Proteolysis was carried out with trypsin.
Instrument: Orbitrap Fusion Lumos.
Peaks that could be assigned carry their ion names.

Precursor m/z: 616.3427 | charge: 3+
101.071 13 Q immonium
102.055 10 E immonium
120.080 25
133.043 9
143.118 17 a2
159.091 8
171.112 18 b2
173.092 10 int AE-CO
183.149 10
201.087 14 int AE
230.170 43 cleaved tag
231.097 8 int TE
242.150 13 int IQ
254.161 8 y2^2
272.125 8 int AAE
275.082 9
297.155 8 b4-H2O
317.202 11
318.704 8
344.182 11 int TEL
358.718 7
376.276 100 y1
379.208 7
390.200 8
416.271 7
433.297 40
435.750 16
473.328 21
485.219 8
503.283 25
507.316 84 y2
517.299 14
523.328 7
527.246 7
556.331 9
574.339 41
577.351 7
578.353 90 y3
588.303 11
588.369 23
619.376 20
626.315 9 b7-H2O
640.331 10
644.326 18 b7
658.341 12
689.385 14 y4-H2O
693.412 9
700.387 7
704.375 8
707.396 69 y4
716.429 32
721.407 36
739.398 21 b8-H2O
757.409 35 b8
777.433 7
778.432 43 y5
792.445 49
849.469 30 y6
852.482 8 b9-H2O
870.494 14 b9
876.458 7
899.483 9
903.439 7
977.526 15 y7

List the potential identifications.
VAGSVTELIQAAEAMK[+229.1629] 0.99

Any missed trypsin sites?
No missed sites.

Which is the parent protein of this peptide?
Talin 1 (TLN1, A0ABI7X3Y4), residues 2293 to 2308.

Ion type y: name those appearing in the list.
y1, y2, y3, y4, y5, y6 and y7.